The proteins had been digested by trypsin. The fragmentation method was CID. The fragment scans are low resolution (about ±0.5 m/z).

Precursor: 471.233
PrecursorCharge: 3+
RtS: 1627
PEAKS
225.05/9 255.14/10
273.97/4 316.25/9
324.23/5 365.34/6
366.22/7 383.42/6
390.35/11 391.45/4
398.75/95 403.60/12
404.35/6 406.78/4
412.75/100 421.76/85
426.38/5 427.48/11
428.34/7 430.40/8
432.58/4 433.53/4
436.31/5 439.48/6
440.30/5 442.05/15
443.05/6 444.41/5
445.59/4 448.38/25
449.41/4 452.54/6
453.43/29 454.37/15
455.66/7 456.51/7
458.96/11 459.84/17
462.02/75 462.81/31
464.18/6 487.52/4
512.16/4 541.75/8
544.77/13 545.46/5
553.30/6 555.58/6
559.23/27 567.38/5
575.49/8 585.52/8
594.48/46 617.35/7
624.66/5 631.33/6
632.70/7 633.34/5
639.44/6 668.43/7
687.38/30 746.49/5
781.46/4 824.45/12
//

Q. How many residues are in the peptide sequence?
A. 12 residues in total.

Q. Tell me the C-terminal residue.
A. Arginine, symbol R.

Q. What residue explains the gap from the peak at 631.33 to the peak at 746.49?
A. The distance between the peaks is 115.16, which fits the residue mass of aspartate (D), 115.03.

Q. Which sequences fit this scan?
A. {"SHVDNIDNDVKR": "90%"}

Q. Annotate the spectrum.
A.
* 631.33 = y5
* 316.25 = y5²⁺
* 746.49 = y6
* 430.40 = y7²⁺
* 544.77 = y9²⁺
* 594.48 = y10²⁺
* 225.05 = b2
* 324.23 = b3
* 553.30 = b5
* 781.46 = b7
* 448.38 = b8²⁺

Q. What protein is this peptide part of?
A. Uncharacterized protein (NWMN_0958, A0A0H3KFP6), residues 110 to 121.

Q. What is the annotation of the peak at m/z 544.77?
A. The m/z 544.77 peak is y9²⁺, meaning the last 9 residues (DNIDNDVKR), charge 2+.

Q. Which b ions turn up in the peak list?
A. b2, b3, b5, b7 and b8.

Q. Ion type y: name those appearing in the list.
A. y5, y6, y7, y9 and y10.